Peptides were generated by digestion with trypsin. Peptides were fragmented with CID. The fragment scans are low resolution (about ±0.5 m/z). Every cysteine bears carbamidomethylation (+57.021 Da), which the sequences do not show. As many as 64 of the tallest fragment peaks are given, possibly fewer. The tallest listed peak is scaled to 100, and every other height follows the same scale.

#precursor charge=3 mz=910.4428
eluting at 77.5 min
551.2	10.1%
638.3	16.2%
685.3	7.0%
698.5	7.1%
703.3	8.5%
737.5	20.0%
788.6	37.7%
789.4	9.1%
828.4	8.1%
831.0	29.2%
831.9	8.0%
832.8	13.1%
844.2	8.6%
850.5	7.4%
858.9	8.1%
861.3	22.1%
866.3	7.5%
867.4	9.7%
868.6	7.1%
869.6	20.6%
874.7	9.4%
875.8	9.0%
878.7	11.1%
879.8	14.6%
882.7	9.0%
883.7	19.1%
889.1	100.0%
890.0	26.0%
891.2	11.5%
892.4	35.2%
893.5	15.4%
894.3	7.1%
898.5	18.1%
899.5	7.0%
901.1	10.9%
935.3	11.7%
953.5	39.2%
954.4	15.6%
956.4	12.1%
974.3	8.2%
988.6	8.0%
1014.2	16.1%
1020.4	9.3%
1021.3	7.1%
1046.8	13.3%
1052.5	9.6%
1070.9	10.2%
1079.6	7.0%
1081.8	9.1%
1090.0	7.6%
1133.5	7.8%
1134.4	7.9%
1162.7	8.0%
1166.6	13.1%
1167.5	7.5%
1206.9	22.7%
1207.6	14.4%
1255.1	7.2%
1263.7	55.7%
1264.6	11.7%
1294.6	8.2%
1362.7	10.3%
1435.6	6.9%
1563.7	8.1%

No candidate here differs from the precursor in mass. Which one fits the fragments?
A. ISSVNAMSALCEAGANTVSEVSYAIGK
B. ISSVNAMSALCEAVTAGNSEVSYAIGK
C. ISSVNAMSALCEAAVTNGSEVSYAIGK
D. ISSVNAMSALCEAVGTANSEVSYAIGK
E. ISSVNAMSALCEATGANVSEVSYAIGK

The answer is ISSVNAMSALCEATGANVSEVSYAIGK, option E.

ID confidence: confident, 99%
Ions assigned: y5 (551.2), y6 (638.3), y7 (737.5), y8 (866.3), y9 (953.5), y10 (1052.5), y11 (1166.6), y13 (1294.6), y14^2+ (698.5), y17^2+ (878.7), y20^2+ (1014.2), y21^2+ (1079.6), b7 (703.3), b9 (861.3), b11 (1134.4), b14 (1435.6), b16 (1563.7), b18^2+ (889.1), b22^2+ (1090.0), b25^2+ (1263.7), y17-H2O^2+ (869.6), b7-H2O (685.3), b10-H2O (956.4), y9 13C (954.4), y11 13C (1167.5)